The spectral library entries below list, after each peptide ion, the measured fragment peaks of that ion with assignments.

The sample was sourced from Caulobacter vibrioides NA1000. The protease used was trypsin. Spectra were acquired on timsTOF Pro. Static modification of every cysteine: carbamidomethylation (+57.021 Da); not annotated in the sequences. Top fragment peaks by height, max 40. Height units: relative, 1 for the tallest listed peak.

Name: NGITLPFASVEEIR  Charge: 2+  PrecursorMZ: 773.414
```
208.07=0.02
240.13=0.02
272.16=0.15 [internal GIT]
285.16=0.11 [b3]
311.18=0.03
324.15=0.03
325.22=0.03
340.20=0.03
350.18=0.03
351.16=0.04
352.15=0.03
352.16=0.03
353.22=0.03
367.23=0.04
368.19=0.20 [b4-H2O]
369.18=0.06 [b4-NH3]
381.20=0.04
386.20=0.25 [b4]
436.26=0.07
453.28=0.05
454.27=0.08
463.26=0.03
464.25=0.06
471.29=0.08 [a5]
481.28=0.13 [b5-H2O]
482.26=0.03 [b5-NH3]
499.29=0.14 [b5]
546.30=0.04 [y4]
581.82=0.02
603.85=0.03
647.37=0.03
699.38=0.03
732.39=0.10 [y6]
753.35=0.02
803.43=0.09 [y7]
950.50=0.06 [y8]
1047.55=1.00 [y9]
1160.63=0.07 [y10]
1261.68=0.07 [y11]
1262.68=0.07 [y11 M+1]
```
Match confidence: high

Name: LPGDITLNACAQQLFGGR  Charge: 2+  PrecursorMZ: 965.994
```
289.16=0.01 [y3]
383.19=0.02 [b4]
436.23=0.02 [y4]
466.23=0.01
496.27=0.02 [b5]
597.32=0.02
597.32=0.02 [b6]
606.25=0.02
677.37=0.01 [y6]
682.41=0.01 [a7]
693.34=0.01
710.41=0.02 [b7]
713.42=0.06
805.43=0.02 [y7]
876.47=0.01 [y8]
923.55=0.04
1010.42=0.01
1036.50=0.02 [y9]
1107.53=0.02 [y10]
1221.57=0.03 [y11]
1817.89=0.03 [y17]
1912.95=0.04
1930.98=1.00 [prec]
```
Match confidence: high